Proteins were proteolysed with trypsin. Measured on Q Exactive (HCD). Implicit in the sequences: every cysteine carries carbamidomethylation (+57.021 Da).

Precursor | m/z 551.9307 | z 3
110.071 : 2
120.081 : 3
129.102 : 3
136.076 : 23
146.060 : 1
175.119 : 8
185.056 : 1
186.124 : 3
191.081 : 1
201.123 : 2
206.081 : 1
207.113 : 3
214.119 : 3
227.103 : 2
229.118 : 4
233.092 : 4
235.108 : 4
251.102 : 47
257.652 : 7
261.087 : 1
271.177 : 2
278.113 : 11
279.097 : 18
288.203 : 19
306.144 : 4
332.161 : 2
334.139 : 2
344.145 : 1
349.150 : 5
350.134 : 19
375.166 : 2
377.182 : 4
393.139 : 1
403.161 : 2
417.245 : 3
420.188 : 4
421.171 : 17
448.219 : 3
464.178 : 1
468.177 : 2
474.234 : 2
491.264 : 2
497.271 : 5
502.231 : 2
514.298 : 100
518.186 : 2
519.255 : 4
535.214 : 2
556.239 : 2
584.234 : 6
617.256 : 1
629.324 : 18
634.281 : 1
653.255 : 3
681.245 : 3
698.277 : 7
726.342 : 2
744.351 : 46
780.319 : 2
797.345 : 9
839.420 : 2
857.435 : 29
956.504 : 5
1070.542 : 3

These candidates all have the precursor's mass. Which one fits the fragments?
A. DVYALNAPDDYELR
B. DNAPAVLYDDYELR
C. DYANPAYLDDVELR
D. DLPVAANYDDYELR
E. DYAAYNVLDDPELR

DYAAYNVLDDPELR, candidate E.

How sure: secure
Matched peaks: 136.076 -> imm Y, 175.119 -> y1+, 186.124 -> int NV-CO, 201.123 -> int LD-CO, 207.113 -> int YA-CO, 214.119 -> int NV, 227.103 -> int PE, 229.118 -> int LD, 235.108 -> int YA, 251.102 -> a2+, 257.652 -> y4++, 261.087 -> b2-H2O+, 271.177 -> y2-NH3+, 278.113 -> int YN, 279.097 -> b2+, 288.203 -> y2+, 306.144 -> int YAA, 344.145 -> int LDD, 349.150 -> int AYN, 350.134 -> b3+, 377.182 -> int YNV, 403.161 -> b4-H2O+, 417.245 -> y3+, 420.188 -> int AAYN, 421.171 -> b4+, 448.219 -> int AYNV, 497.271 -> y4-NH3+, 514.298 -> y4+, 556.239 -> a5+, 584.234 -> b5+, 629.324 -> y5+, 681.245 -> b6-NH3+, 698.277 -> b6+, 726.342 -> y6-H2O+, 744.351 -> y6+, 780.319 -> b7-NH3+, 797.345 -> b7+, 839.420 -> y7-H2O+, 857.435 -> y7+, 956.504 -> y8+, 1070.542 -> y9+